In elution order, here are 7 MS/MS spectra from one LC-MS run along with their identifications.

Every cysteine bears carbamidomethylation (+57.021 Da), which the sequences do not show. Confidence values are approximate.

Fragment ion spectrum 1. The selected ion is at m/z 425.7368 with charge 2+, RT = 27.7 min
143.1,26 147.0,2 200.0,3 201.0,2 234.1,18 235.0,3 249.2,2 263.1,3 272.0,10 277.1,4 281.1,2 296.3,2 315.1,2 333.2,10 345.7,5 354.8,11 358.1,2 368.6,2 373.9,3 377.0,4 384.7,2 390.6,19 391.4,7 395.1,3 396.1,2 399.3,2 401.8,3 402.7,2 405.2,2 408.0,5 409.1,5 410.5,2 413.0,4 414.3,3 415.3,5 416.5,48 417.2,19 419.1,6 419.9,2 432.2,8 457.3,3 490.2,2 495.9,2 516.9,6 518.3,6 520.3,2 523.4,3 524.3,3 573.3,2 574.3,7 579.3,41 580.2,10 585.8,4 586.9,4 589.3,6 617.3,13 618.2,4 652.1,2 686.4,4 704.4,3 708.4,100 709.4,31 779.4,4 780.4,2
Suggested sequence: AAEFVVSK (confident, 99%)
Intensity explained: 73%
Ion assignments:
143.1,26 [b(2)] 147.0,2 [y(1)] 200.0,3 [?] 201.0,2 [?] 234.1,18 [y(2)] 235.0,3 [?] 249.2,2 [?] 263.1,3 [?] 272.0,10 [b(3)] 277.1,4 [?] 281.1,2 [?] 296.3,2 [?] 315.1,2 [y(3)-18] 333.2,10 [y(3)] 345.7,5 [?] 354.8,11 [y(6)^2] 358.1,2 [?] 368.6,2 [?] 373.9,3 [?] 377.0,4 [?] 384.7,2 [?] 390.6,19 [y(7)^2] 391.4,7 [?] 395.1,3 [?] 396.1,2 [?] 399.3,2 [?] 401.8,3 [?] 402.7,2 [?] 405.2,2 [?] 408.0,5 [?] 409.1,5 [?] 410.5,2 [?] 413.0,4 [?] 414.3,3 [y(4)-18] 415.3,5 [?] 416.5,48 [precursor-18^2] 417.2,19 [?] 419.1,6 [b(4)] 419.9,2 [?] 432.2,8 [y(4)] 457.3,3 [?] 490.2,2 [?] 495.9,2 [?] 516.9,6 [?] 518.3,6 [b(5)] 520.3,2 [?] 523.4,3 [?] 524.3,3 [?] 573.3,2 [?] 574.3,7 [?] 579.3,41 [y(5)] 580.2,10 [y(5) M+1] 585.8,4 [?] 586.9,4 [?] 589.3,6 [a(6)] 617.3,13 [b(6)] 618.2,4 [b(6) M+1] 652.1,2 [?] 686.4,4 [b(7)-18] 704.4,3 [b(7)] 708.4,100 [y(6)] 709.4,31 [y(6) M+1] 779.4,4 [y(7)] 780.4,2 [y(7) M+1]

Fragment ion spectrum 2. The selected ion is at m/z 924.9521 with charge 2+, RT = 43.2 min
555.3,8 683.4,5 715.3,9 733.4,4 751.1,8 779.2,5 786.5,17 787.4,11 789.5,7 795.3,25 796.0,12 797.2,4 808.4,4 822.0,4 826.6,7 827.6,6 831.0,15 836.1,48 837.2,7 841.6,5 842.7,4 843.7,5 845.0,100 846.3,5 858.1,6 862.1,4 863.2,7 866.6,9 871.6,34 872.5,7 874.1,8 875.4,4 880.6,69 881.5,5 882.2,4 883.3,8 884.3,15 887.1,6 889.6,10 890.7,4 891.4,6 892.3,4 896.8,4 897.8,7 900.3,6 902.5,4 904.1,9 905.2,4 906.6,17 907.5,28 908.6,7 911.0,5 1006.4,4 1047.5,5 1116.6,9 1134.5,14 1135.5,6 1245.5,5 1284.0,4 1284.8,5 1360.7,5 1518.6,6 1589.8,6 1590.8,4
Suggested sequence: SFIQQEGTDKPESAAVAA (confident, 99%)
Intensity explained: 55%
Ion assignments:
555.3,8 [?] 683.4,5 [?] 715.3,9 [y(8) or b(6)-18] 733.4,4 [b(6)] 751.1,8 [b(14)-18^2 or y(15)^2] 779.2,5 [?] 786.5,17 [b(15)-18^2] 787.4,11 [?] 789.5,7 [?] 795.3,25 [b(15)^2] 796.0,12 [?] 797.2,4 [?] 808.4,4 [?] 822.0,4 [?] 826.6,7 [?] 827.6,6 [?] 831.0,15 [?] 836.1,48 [b(16)-18^2] 837.2,7 [?] 841.6,5 [?] 842.7,4 [?] 843.7,5 [?] 845.0,100 [b(16)^2] 846.3,5 [?] 858.1,6 [?] 862.1,4 [?] 863.2,7 [?] 866.6,9 [?] 871.6,34 [b(17)-18^2] 872.5,7 [?] 874.1,8 [?] 875.4,4 [?] 880.6,69 [b(17)^2] 881.5,5 [?] 882.2,4 [?] 883.3,8 [?] 884.3,15 [?] 887.1,6 [?] 889.6,10 [?] 890.7,4 [?] 891.4,6 [b(8)] 892.3,4 [b(8) M+1] 896.8,4 [?] 897.8,7 [?] 900.3,6 [?] 902.5,4 [?] 904.1,9 [?] 905.2,4 [?] 906.6,17 [?] 907.5,28 [?] 908.6,7 [?] 911.0,5 [?] 1006.4,4 [b(9)] 1047.5,5 [?] 1116.6,9 [y(12)] 1134.5,14 [b(10)] 1135.5,6 [b(10) M+1] 1245.5,5 [y(13)] 1284.0,4 [?] 1284.8,5 [?] 1360.7,5 [b(12)] 1518.6,6 [b(14)] 1589.8,6 [b(15)] 1590.8,4 [b(15) M+1]

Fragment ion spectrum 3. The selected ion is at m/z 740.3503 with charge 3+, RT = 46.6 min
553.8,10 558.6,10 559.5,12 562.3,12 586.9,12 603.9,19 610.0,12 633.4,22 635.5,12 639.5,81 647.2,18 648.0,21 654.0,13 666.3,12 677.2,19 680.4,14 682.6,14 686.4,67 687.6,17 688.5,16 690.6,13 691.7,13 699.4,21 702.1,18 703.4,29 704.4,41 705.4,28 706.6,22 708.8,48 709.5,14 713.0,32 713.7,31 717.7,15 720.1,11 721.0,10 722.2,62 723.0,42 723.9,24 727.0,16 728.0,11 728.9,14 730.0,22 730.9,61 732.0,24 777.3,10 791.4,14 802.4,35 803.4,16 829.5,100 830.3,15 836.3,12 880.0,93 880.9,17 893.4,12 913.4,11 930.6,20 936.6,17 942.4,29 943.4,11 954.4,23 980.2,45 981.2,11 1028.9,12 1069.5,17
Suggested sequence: YPSITPAPDAHDYSTSNLNR (confident, 99%)
Intensity explained: 32%
Ion assignments:
553.8,10 [?] 558.6,10 [?] 559.5,12 [?] 562.3,12 [b(5)] 586.9,12 [?] 603.9,19 [y(10)^2] 610.0,12 [?] 633.4,22 [b(12)^2] 635.5,12 [?] 639.5,81 [y(11)^2] 647.2,18 [?] 648.0,21 [?] 654.0,13 [?] 666.3,12 [?] 677.2,19 [?] 680.4,14 [?] 682.6,14 [?] 686.4,67 [?] 687.6,17 [?] 688.5,16 [?] 690.6,13 [?] 691.7,13 [?] 699.4,21 [?] 702.1,18 [?] 703.4,29 [?] 704.4,41 [y(6)] 705.4,28 [?] 706.6,22 [?] 708.8,48 [?] 709.5,14 [?] 713.0,32 [?] 713.7,31 [?] 717.7,15 [?] 720.1,11 [?] 721.0,10 [?] 722.2,62 [?] 723.0,42 [?] 723.9,24 [?] 727.0,16 [?] 728.0,11 [?] 728.9,14 [?] 730.0,22 [?] 730.9,61 [?] 732.0,24 [?] 777.3,10 [?] 791.4,14 [y(7)] 802.4,35 [?] 803.4,16 [?] 829.5,100 [y(15)^2] 830.3,15 [?] 836.3,12 [?] 880.0,93 [y(16)^2] 880.9,17 [?] 893.4,12 [?] 913.4,11 [?] 930.6,20 [?] 936.6,17 [?] 942.4,29 [b(9)] 943.4,11 [b(9) M+1] 954.4,23 [y(8)] 980.2,45 [y(18)^2] 981.2,11 [?] 1028.9,12 [?] 1069.5,17 [y(9)]

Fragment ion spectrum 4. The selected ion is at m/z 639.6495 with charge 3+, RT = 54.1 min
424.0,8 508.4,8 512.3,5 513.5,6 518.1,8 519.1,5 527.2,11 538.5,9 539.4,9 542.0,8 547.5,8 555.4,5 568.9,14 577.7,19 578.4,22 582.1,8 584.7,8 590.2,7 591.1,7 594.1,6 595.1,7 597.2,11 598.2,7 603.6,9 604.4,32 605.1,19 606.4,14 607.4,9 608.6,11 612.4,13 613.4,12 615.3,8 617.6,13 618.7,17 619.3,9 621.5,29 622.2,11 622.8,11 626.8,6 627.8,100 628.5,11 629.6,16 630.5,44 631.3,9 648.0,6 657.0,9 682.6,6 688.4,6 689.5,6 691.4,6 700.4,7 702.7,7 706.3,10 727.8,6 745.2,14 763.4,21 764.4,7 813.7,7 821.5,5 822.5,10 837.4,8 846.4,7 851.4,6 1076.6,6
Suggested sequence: EFHQDLIGLTGTSDEVR (confident, 99%)
Intensity explained: 21%
Ion assignments:
424.0,8 [?] 508.4,8 [?] 512.3,5 [?] 513.5,6 [?] 518.1,8 [y(10)^2 or y(4)] 519.1,5 [?] 527.2,11 [b(9)^2] 538.5,9 [?] 539.4,9 [?] 542.0,8 [?] 547.5,8 [?] 555.4,5 [?] 568.9,14 [b(10)-18^2] 577.7,19 [b(10)^2] 578.4,22 [?] 582.1,8 [?] 584.7,8 [?] 590.2,7 [?] 591.1,7 [?] 594.1,6 [?] 595.1,7 [?] 597.2,11 [?] 598.2,7 [?] 603.6,9 [?] 604.4,32 [?] 605.1,19 [?] 606.4,14 [?] 607.4,9 [?] 608.6,11 [?] 612.4,13 [?] 613.4,12 [?] 615.3,8 [?] 617.6,13 [?] 618.7,17 [?] 619.3,9 [?] 621.5,29 [?] 622.2,11 [?] 622.8,11 [?] 626.8,6 [?] 627.8,100 [?] 628.5,11 [?] 629.6,16 [?] 630.5,44 [y(12)^2] 631.3,9 [?] 648.0,6 [?] 657.0,9 [b(12)^2] 682.6,6 [?] 688.4,6 [?] 689.5,6 [?] 691.4,6 [?] 700.4,7 [b(13)^2] 702.7,7 [?] 706.3,10 [y(6)] 727.8,6 [?] 745.2,14 [?] 763.4,21 [y(7)] 764.4,7 [y(7) M+1] 813.7,7 [?] 821.5,5 [?] 822.5,10 [b(15)^2] 837.4,8 [?] 846.4,7 [?] 851.4,6 [?] 1076.6,6 [?]

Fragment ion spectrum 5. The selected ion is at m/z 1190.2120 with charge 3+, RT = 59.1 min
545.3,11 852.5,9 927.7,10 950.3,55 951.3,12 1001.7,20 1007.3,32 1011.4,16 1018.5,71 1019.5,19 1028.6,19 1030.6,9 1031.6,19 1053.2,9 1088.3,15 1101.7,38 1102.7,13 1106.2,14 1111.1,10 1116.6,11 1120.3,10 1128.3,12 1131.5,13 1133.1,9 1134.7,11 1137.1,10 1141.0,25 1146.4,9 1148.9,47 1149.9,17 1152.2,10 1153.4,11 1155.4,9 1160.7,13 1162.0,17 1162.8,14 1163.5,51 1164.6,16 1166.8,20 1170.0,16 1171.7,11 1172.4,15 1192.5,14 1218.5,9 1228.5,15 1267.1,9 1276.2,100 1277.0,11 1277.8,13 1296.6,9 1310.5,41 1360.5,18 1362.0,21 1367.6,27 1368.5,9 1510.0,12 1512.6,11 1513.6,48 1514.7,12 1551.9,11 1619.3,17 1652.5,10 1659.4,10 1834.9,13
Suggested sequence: [Acetyl]-ASAYDREDGLAPPQPHGGGPADAYDPNYVPDSVK (probable, 90%)
Intensity explained: 50%
Ion assignments:
545.3,11 [y(5)] 852.5,9 [?] 927.7,10 [?] 950.3,55 [b(8)] 951.3,12 [b(8) M+1] 1001.7,20 [?] 1007.3,32 [b(9) or y(29)^3] 1011.4,16 [?] 1018.5,71 [y(9)] 1019.5,19 [y(9) M+1] 1028.6,19 [y(20)^2] 1030.6,9 [?] 1031.6,19 [?] 1053.2,9 [?] 1088.3,15 [?] 1101.7,38 [b(22)^2] 1102.7,13 [?] 1106.2,14 [?] 1111.1,10 [?] 1116.6,11 [?] 1120.3,10 [?] 1128.3,12 [?] 1131.5,13 [?] 1133.1,9 [?] 1134.7,11 [?] 1137.1,10 [b(23)^2] 1141.0,25 [y(22)^2] 1146.4,9 [?] 1148.9,47 [?] 1149.9,17 [?] 1152.2,10 [?] 1153.4,11 [?] 1155.4,9 [?] 1160.7,13 [?] 1162.0,17 [?] 1162.8,14 [?] 1163.5,51 [a(11)] 1164.6,16 [?] 1166.8,20 [?] 1170.0,16 [?] 1171.7,11 [?] 1172.4,15 [?] 1192.5,14 [?] 1218.5,9 [b(24)^2] 1228.5,15 [?] 1267.1,9 [b(25)-18^2] 1276.2,100 [b(25)^2] 1277.0,11 [?] 1277.8,13 [?] 1296.6,9 [y(11)] 1310.5,41 [y(26)^2] 1360.5,18 [?] 1362.0,21 [?] 1367.6,27 [y(12)] 1368.5,9 [?] 1510.0,12 [?] 1512.6,11 [b(29)^2] 1513.6,48 [b(14)] 1514.7,12 [b(14) M+1] 1551.9,11 [?] 1619.3,17 [?] 1652.5,10 [?] 1659.4,10 [?] 1834.9,13 [?]

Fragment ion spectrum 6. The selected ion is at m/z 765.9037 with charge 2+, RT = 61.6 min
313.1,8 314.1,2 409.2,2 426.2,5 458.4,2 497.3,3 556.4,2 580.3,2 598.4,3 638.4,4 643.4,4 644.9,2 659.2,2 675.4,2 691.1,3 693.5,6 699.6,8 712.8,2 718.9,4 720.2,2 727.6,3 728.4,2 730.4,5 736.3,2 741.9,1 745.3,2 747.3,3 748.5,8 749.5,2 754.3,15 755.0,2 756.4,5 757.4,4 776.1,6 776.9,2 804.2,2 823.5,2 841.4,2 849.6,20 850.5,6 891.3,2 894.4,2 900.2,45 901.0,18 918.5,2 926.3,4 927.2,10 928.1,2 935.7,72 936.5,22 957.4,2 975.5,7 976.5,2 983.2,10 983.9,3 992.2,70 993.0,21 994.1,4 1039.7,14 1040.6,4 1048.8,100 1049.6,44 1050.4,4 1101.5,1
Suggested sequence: LEAELGNLSDALGTK (probable, 90%)
Intensity explained: 2%
Ion assignments:
313.1,8 [?] 314.1,2 [?] 409.2,2 [?] 426.2,5 [?] 458.4,2 [?] 497.3,3 [?] 556.4,2 [?] 580.3,2 [?] 598.4,3 [?] 638.4,4 [?] 643.4,4 [?] 644.9,2 [y(13)^2] 659.2,2 [?] 675.4,2 [?] 691.1,3 [?] 693.5,6 [?] 699.6,8 [?] 712.8,2 [?] 718.9,4 [?] 720.2,2 [?] 727.6,3 [?] 728.4,2 [?] 730.4,5 [?] 736.3,2 [?] 741.9,1 [?] 745.3,2 [?] 747.3,3 [?] 748.5,8 [?] 749.5,2 [?] 754.3,15 [?] 755.0,2 [?] 756.4,5 [?] 757.4,4 [?] 776.1,6 [?] 776.9,2 [?] 804.2,2 [?] 823.5,2 [?] 841.4,2 [?] 849.6,20 [?] 850.5,6 [?] 891.3,2 [?] 894.4,2 [?] 900.2,45 [?] 901.0,18 [?] 918.5,2 [y(9)] 926.3,4 [?] 927.2,10 [?] 928.1,2 [?] 935.7,72 [?] 936.5,22 [?] 957.4,2 [?] 975.5,7 [y(10)] 976.5,2 [y(10) M+1] 983.2,10 [?] 983.9,3 [?] 992.2,70 [?] 993.0,21 [?] 994.1,4 [?] 1039.7,14 [?] 1040.6,4 [?] 1048.8,100 [?] 1049.6,44 [?] 1050.4,4 [?] 1101.5,1 [?]

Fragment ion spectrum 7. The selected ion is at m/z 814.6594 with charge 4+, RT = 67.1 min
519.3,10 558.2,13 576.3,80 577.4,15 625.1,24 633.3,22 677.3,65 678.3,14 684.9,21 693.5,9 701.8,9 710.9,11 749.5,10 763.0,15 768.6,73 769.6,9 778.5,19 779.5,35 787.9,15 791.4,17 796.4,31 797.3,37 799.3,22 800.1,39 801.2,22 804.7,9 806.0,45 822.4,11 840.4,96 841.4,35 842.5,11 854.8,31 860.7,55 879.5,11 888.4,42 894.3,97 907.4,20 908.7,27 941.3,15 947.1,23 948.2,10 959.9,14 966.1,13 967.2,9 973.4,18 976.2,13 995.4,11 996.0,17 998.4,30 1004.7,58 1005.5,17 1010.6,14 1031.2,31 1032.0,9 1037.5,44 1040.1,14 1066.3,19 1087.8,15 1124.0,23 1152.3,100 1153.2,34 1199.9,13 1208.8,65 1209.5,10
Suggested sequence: KPLSQIFSEFAGGTRPVEGEDGLYTGTGDVK (confident, 99%)
Intensity explained: 51%
Ion assignments:
519.3,10 [y(5)] 558.2,13 [y(6)-18] 576.3,80 [y(6)] 577.4,15 [y(6) M+1] 625.1,24 [b(11)^2] 633.3,22 [?] 677.3,65 [y(7)] 678.3,14 [y(7) M+1] 684.9,21 [?] 693.5,9 [?] 701.8,9 [?] 710.9,11 [?] 749.5,10 [?] 763.0,15 [?] 768.6,73 [b(22)^3] 769.6,9 [?] 778.5,19 [?] 779.5,35 [?] 787.9,15 [?] 791.4,17 [?] 796.4,31 [?] 797.3,37 [?] 799.3,22 [?] 800.1,39 [?] 801.2,22 [?] 804.7,9 [?] 806.0,45 [?] 822.4,11 [?] 840.4,96 [y(8)] 841.4,35 [y(8) M+1] 842.5,11 [?] 854.8,31 [?] 860.7,55 [b(24)^3] 879.5,11 [?] 888.4,42 [?] 894.3,97 [b(25)^3] 907.4,20 [?] 908.7,27 [b(17)^2] 941.3,15 [?] 947.1,23 [?] 948.2,10 [?] 959.9,14 [?] 966.1,13 [?] 967.2,9 [?] 973.4,18 [b(18)^2 or y(28)^3] 976.2,13 [y(19)^2] 995.4,11 [?] 996.0,17 [?] 998.4,30 [?] 1004.7,58 [y(20)^2] 1005.5,17 [?] 1010.6,14 [y(10)] 1031.2,31 [?] 1032.0,9 [?] 1037.5,44 [?] 1040.1,14 [y(21)^2] 1066.3,19 [b(20)^2] 1087.8,15 [?] 1124.0,23 [?] 1152.3,100 [b(22)^2] 1153.2,34 [?] 1199.9,13 [?] 1208.8,65 [b(23)^2] 1209.5,10 [?]

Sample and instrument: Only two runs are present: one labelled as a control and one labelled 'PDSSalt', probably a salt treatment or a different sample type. Protease for the digest: trypsin. The technique used to fragment the peptides was CID. Low-resolution MS/MS; allow 0.5 m/z on fragment masses.